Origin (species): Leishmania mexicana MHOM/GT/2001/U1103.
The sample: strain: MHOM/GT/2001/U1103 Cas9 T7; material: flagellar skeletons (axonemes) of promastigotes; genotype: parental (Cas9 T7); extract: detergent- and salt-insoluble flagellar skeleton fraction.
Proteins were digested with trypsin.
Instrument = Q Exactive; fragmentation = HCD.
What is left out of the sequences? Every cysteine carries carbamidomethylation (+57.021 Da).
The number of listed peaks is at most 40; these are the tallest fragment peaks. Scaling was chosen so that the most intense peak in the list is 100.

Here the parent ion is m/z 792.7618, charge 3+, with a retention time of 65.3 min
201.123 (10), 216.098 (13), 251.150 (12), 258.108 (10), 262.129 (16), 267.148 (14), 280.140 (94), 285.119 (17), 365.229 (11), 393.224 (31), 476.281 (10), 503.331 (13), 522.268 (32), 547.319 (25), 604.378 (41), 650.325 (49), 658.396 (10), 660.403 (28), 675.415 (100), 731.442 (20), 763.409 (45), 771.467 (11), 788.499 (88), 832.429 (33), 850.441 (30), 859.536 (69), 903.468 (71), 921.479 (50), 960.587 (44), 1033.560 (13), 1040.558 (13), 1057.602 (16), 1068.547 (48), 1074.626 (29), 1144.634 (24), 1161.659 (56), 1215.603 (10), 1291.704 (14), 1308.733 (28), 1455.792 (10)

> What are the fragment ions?
503.33 -> y_4; 604.38 -> y_5 +T; 675.42 -> y_6 +A; 788.50 -> y_7 +L; 859.54 -> y_8 +A; 960.59 -> y_9 +T; 1074.63 -> y_10 +N; 1161.66 -> y_11 +S; 1308.73 -> y_12 +F; 1455.79 -> y_13 +F; 280.14 -> b_3 +AAH; 393.22 -> b_4 +I; 522.27 -> b_5 +E; 650.33 -> b_6 +Q; 763.41 -> b_7 +L; 850.44 -> b_8 +S; 921.48 -> b_9 +A; 1068.55 -> b_10 +F; 771.47 -> y_7-NH3; 1057.60 -> y_10-NH3; 1144.63 -> y_11-NH3; 1291.70 -> y_12-NH3; 1040.56 -> y_19-NH3^2; 262.13 -> b_3-H2O; 832.43 -> b_8-H2O; 903.47 -> b_9-H2O; 365.23 -> a_4; 201.12 -> int. LS; 216.10 -> int. NT; 251.15 -> int. HI; 258.11 -> int. EQ

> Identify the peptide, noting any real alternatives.
AAHIEQLSAFFSNTALATSLRK
Chance of being right: 99%
Runners-up: none

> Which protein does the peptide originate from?
Uncharacterized protein (LMXM_11_0890, E9ANN3), residues 863 to 884.

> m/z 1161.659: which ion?
Ion: y_11. m/z: 1161.659. Corresponds to the last 11 residues (SNTALATSLRK), charge 1+.